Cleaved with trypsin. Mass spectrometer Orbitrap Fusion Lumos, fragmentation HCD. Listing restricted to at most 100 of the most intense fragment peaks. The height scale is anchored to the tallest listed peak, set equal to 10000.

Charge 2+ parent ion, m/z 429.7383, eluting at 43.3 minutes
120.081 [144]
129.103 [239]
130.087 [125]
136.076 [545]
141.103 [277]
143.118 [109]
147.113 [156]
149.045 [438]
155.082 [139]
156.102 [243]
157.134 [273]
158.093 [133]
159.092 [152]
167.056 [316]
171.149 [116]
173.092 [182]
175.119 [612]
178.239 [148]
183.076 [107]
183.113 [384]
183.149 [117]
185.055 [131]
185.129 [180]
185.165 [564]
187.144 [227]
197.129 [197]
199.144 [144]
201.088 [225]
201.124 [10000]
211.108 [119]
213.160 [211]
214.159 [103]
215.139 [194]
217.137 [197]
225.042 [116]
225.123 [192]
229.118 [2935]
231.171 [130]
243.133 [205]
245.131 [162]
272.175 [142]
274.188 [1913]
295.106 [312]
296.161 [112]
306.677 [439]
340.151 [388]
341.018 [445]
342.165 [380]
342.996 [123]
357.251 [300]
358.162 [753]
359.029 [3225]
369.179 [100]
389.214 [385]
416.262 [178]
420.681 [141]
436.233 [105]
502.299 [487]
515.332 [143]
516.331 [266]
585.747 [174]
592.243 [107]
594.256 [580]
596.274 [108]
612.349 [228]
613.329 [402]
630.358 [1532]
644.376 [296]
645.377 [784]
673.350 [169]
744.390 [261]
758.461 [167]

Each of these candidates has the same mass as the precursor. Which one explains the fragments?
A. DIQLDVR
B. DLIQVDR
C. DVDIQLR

A, i.e. DIQLDVR.

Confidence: 0.98
Ion assignments: 158.093 -> y1-NH3; 175.119 -> y1; 201.124 -> a2; 211.108 -> b2-H2O; 229.118 -> b2; 274.188 -> y2; 306.677 -> y5-H2O++; 340.151 -> b3-NH3; 389.214 -> y3; 502.299 -> y4; 612.349 -> y5-H2O; 613.329 -> y5-NH3; 630.358 -> y5